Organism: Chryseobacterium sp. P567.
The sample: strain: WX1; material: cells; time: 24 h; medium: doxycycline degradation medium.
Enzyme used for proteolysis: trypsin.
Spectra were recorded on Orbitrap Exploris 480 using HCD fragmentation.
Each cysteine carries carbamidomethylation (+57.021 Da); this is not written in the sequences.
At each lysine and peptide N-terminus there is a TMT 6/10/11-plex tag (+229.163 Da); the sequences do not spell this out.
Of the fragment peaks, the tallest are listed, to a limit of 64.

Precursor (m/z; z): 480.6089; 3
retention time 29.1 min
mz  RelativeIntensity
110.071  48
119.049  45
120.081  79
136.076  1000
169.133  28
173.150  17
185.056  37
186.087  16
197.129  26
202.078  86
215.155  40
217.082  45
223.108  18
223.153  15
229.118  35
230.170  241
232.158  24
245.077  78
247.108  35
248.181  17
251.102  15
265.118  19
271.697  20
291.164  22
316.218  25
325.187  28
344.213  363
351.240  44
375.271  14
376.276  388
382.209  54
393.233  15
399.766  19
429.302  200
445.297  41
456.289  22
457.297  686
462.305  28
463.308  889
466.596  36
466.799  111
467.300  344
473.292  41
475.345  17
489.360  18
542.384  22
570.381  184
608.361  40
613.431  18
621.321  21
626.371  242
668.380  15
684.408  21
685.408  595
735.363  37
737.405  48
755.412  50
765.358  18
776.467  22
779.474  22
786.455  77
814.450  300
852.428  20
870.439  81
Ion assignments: y1 +K 376.276; y2 +S 463.308; y2(2+) 232.158; y3 +Y 626.371; y4 +E 755.412; y5 +D 870.439; b1 +N 344.213; b2 +I 457.297; b3 +I 570.381; b4 +D 685.408; b5 +E 814.450; y2-18 445.297; y2-18(2+) 223.153; y3-18 608.361; y4-18 737.405; y5-18 852.428; b4-17 668.380; a1 316.218; a2 429.302; a3 542.384; a5 786.455; internal DE-28 217.082; internal YS-28 223.108; internal ID 229.118; internal DE 245.077; internal YS 251.102; Y immonium 136.076; tag ion 230.170
Best hit: NIIDEYSK
Confidence: 99%
Runners-up: -
PTMs: only the fixed ones
Chemical formula: C59[13C]8H108N12[15N]2O20
Mass error: -1.7 ppm
Bond coverage: 7 of 7
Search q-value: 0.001
Precursor neutral mass: 1438.805 Da